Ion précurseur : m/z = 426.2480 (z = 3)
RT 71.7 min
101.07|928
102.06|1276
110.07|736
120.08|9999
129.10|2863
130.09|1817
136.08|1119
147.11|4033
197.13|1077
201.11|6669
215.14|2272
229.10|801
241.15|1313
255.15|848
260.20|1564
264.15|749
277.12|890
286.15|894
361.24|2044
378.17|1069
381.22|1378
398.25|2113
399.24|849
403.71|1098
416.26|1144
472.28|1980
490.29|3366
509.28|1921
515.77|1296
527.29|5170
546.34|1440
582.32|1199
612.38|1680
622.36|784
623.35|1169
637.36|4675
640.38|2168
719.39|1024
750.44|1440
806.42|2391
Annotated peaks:
y(1)	147.11
y(2)	260.20
y(3)	361.24
y(4)	490.29
y(5)	637.36
y(6)	750.44
b(2)	286.15
b(3)	399.24
b(4)	527.29
b(4)^2	264.15
b(5)	640.38
y(1)-H2O	129.10
y(1)-NH3	130.09
y(4)-H2O	472.28
b(3)-H2O	381.22
b(4)-H2O	509.28
b(4)-H2O^2	255.15
b(5)-H2O	622.36
b(5)-NH3	623.35
a(1)	102.06
a(5)	612.38
int TL-H2O	197.13
int TL	215.14
int FE	277.12
int FET	378.17
int RLQ	398.25
imm Q	101.07
imm F	120.08
Interpretation: ERLQLFETLK
Assignment confidence: almost certain
Modifications: none
Theoretical neutral mass: 1275.7187 Da
Mass error: +2.7 ppm
Protein match: Threonine--tRNA ligase 2, cytoplasmic (Tars3, Q8BLY2)
Position in protein: 122-131
Taxon: Mus musculus
Precursor neutral mass: 1275.722 Da
Residues the ladder does not order: E1-R2

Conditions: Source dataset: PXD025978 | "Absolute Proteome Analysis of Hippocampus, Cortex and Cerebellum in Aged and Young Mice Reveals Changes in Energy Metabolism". Species: Mus musculus. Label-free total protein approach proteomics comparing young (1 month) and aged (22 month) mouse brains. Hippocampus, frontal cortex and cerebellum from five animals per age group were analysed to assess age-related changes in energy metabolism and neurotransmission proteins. Sample details: strain: C57BL/10J; extract: SDS lysate, MED FASP LysC and trypsin digest. Peptides were produced with trypsin as the protease. Spectra from Q Exactive HF, fragmentation method HCD.